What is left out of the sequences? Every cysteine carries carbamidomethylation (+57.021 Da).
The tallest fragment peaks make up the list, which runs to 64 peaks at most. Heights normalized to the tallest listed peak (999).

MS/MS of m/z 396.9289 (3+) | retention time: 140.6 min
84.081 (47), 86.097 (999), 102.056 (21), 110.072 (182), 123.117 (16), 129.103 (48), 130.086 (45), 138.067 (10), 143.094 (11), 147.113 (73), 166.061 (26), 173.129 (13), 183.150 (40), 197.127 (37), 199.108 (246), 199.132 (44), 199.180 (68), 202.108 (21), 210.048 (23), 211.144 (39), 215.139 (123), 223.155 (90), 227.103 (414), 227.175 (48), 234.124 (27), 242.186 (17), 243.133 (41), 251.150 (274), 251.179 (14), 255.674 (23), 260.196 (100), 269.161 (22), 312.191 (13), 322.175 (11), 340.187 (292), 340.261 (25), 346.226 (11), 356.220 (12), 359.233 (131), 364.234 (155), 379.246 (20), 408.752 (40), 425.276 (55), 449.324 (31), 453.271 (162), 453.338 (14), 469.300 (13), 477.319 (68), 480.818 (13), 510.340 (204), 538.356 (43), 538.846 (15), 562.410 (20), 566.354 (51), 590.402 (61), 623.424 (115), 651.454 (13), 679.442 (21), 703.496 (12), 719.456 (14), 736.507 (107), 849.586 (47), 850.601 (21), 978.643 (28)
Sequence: LPEILILHLK
Probability: 98%
Modifications: none
Elemental formula: C58H101N13O13
Intensity explained: 91%
Bond coverage: 9 of 9
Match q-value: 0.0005
Observed mass: 1187.765 Da
Order not fixed by the main ion series: none
Explained peaks: 86.097 imm. L/I, 227.103 int. PE, 340.187 b3, 251.150 int. LH, 199.108 int. PE-CO, 510.340 y4, 110.072 imm. H, 453.271 b4, 364.234 int. ILH, 359.233 y9+++, 215.139 int. EI-CO, 623.424 y5, 736.507 y6, 260.196 y2, 223.155 int. LH-CO, 147.113 y1, 477.319 int. LILH, 199.180 int. IL-CO, 425.276 a4, 566.354 b5, 129.103 y1-H2O, 227.175 int. IL, 84.081 imm. K-NH3, 849.586 y7, 130.086 y1-NH3, 199.132 y3++, 538.356 a5, 243.133 int. EI, 183.150 a2, 211.144 b2, 978.643 y8, 340.261 int. ILI, 255.674 y4++, 679.442 b6, 102.056 imm. E, 379.246 y3-H2O, 242.186 y2-H2O, 312.191 a3, 469.300 int. EILI, 480.818 y8-H2O++, 356.220 int. EIL, 322.175 b3-H2O

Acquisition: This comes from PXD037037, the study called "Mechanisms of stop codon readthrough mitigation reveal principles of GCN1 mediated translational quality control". Species in the dataset: Caenorhabditis elegans and Homo sapiens. Digestion enzyme: trypsin. Instrument used: Q Exactive HF. Fragmentation used: HCD.